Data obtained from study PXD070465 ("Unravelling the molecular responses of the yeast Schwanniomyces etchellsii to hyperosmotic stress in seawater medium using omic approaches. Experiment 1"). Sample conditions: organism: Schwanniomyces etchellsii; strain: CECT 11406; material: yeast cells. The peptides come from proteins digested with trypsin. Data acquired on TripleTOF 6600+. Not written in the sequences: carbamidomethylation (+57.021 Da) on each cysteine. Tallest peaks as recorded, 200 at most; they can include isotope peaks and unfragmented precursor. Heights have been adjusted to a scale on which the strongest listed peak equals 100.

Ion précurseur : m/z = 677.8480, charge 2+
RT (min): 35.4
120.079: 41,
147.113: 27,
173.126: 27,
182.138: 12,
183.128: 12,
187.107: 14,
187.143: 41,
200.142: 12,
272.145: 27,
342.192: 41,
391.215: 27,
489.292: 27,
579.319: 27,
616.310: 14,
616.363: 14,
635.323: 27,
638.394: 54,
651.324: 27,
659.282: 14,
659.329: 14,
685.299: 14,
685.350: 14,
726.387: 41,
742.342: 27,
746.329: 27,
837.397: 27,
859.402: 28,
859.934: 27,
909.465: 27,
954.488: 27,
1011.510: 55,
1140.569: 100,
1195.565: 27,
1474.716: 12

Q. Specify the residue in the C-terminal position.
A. Lysine (K).

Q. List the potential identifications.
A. TIEGDLFDAFVK
Probability correct: 99%
Not ruled out: n/a

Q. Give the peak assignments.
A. y10 at 1140.569 | y9 at 1011.510 | imm F at 120.079 | a2 at 187.143 | y6 at 726.387 | y1 at 147.113 | y5 at 579.319 | y8 at 954.488